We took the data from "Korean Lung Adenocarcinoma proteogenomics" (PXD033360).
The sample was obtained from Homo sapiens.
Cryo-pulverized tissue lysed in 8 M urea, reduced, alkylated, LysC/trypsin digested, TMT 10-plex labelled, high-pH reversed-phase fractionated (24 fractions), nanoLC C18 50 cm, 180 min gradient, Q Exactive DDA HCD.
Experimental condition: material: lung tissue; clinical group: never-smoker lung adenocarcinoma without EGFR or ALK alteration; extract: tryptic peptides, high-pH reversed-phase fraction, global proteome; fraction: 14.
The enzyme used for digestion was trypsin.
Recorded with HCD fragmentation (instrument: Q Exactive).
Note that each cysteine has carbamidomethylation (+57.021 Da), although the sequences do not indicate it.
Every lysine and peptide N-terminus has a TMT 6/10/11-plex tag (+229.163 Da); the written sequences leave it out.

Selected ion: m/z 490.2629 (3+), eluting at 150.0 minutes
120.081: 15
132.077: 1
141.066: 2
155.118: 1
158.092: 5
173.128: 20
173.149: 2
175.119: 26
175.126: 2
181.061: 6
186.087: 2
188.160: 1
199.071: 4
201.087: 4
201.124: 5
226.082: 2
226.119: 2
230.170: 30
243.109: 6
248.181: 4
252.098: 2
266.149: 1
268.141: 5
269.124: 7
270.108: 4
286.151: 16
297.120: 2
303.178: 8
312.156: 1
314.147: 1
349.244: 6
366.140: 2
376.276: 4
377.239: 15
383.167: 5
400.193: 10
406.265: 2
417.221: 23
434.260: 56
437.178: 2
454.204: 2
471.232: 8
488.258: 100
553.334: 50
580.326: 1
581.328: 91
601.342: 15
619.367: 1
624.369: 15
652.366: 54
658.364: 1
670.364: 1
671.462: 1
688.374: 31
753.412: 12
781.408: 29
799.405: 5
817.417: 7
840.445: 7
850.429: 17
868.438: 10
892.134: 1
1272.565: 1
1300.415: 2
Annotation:
y1: 175.119
y2: 303.178
y3: 417.221
y4: 488.258
y5: 601.342
y6: 688.374
y7: 817.417
b1: 377.239
b2: 434.260
b3: 581.328
b4: 652.366
b5: 781.408
b6: 868.438
y1-NH3: 158.092
y2-NH3: 286.151
y3-NH3: 400.193
y4-NH3: 471.232
y6-H2O: 670.364
y7-H2O: 799.405
b6-H2O: 850.429
a1: 349.244
a2: 406.265
a3: 553.334
a4: 624.369
a5: 753.412
a6: 840.445
int(SI-CO): 173.128
int(AN): 186.087
int(AE): 201.087
int(SI): 201.124
int(NQ): 243.109
int(ANQ): 314.147
immonium F: 120.081
tag ion: 230.170
Call: FGFAESIANQR 99%
Modified residues: only the fixed ones; Chemical formula: C63[13C]4H102N17[15N]O19; Matched intensity: 90%; Bond coverage: 10 of 10; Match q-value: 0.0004; Source protein: Exosome complex component RRP45 (EXOSC9, Q06265); Protein's organism: Homo sapiens; Measured neutral mass: 1467.767 Da